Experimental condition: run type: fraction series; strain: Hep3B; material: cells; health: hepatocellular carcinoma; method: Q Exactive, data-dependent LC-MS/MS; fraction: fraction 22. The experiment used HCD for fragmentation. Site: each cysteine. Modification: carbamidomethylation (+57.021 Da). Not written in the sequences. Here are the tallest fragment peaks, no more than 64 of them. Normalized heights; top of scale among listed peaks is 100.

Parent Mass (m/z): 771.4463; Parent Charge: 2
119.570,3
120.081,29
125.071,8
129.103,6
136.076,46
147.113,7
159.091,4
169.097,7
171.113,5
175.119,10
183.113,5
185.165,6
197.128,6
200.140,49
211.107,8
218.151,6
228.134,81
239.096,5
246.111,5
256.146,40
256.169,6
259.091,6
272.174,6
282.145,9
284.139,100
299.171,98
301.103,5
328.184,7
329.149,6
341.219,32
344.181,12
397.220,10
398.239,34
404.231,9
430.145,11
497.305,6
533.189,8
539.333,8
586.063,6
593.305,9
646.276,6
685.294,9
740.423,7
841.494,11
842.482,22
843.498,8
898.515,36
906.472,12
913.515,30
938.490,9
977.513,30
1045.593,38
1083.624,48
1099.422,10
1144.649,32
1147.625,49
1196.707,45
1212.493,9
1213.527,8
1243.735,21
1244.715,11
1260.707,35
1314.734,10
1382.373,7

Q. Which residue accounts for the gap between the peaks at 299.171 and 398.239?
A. The gap is 99.068, which matches valine (V), residue mass 99.068.

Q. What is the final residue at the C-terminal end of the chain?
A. Residue: lysine (K).

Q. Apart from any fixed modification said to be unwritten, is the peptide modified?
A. Modifications to report: none.

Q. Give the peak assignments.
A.
m/z 299.171: b3
m/z 228.134: b2
m/z 200.140: a2
m/z 1045.593: y9
m/z 898.515: y8
m/z 398.239: b4
m/z 1144.649: y10
m/z 341.219: int(NLL)
m/z 120.081: F immonium
m/z 1243.735: y11
m/z 841.494: y7
m/z 282.145: b3-NH3
m/z 404.231: y3
m/z 211.107: b2-NH3
m/z 147.113: y1
m/z 129.103: y1-H2O
m/z 497.305: b5
m/z 218.151: y2
m/z 159.091: W immonium

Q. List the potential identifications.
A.
1) NLAVVFGPNLLWAK: 99%

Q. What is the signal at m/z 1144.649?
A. Assignment for m/z 1144.649: y10, i.e. the last 10 residues (VFGPNLLWAK), charge 1+.

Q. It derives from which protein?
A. Rho GTPase-activating protein 1 (ARHGAP1, Q07960), residues 391 to 404.